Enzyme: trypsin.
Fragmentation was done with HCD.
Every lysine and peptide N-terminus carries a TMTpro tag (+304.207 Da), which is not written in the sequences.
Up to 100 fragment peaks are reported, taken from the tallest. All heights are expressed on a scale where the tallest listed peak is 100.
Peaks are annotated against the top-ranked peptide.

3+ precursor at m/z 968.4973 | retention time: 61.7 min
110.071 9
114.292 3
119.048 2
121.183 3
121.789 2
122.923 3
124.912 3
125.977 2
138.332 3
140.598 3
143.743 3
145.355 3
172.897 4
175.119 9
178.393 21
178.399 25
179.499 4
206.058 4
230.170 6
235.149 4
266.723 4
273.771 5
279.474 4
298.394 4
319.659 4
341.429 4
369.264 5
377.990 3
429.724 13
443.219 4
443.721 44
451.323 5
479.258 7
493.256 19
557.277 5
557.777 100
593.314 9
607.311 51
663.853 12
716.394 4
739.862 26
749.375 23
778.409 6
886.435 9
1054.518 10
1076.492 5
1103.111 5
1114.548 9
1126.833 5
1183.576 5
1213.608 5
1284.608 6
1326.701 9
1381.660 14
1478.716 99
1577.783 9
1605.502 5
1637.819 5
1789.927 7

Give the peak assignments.
110.07 -> immonium H; 175.12 -> y1; 443.72 -> b5++; 493.26 -> b6++; 557.78 -> b7++; 607.31 -> b8++; 663.85 -> b9++; 739.86 -> y12++; 749.38 -> b4; 778.41 -> y6; 886.44 -> b5; 1054.52 -> y8; 1114.55 -> b7; 1183.58 -> y9; 1213.61 -> b8; 1284.61 -> y10; 1326.70 -> b9; 1381.66 -> y11; 1478.72 -> y12; 1577.78 -> y13; 1789.93 -> y15

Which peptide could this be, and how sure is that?
NNSEHVEVLVPPTEFEFVEVER, 0.99